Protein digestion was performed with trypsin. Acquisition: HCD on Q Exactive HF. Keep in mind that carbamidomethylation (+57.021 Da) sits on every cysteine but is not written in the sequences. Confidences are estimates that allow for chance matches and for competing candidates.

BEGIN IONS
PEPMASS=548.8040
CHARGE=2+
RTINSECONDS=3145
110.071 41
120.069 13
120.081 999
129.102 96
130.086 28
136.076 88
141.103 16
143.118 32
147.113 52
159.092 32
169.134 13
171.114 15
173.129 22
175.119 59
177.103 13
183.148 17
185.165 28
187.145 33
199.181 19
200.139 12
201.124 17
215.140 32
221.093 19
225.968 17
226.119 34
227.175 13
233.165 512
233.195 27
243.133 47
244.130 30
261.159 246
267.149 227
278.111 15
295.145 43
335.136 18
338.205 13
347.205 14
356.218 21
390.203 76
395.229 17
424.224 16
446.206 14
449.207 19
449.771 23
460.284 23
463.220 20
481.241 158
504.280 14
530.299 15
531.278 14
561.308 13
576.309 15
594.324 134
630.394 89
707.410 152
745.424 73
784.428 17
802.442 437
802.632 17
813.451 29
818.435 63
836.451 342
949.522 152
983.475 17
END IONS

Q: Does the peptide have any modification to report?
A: No modifications to list.

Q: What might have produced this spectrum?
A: FLELLGYNK (very high)

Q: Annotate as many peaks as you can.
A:
immonium F 120.081
y1-H2O 129.102
y1-NH3 130.086
immonium Y 136.076
int(LG-CO) 143.118
y1 147.113
int(LG) 171.114
int(LL-CO) 199.181
int(LE-CO) 215.140
int(GY) 221.093
int(LL) 227.175
a2 233.165
int(LE) 243.133
y2-NH3 244.130
b2 261.159
int(YN) 278.111
int(GYN) 335.136
int(LEL-H2O) 338.205
int(LEL) 356.218
b3 390.203
y3 424.224
y4 481.241
y5 594.324
y6 707.410
b7-H2O 818.435
b7 836.451
y8 949.522

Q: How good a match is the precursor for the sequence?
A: Since the calculated m/z is 548.8055, the error works out to -2.7 ppm.

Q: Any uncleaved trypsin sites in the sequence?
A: Zero missed sites.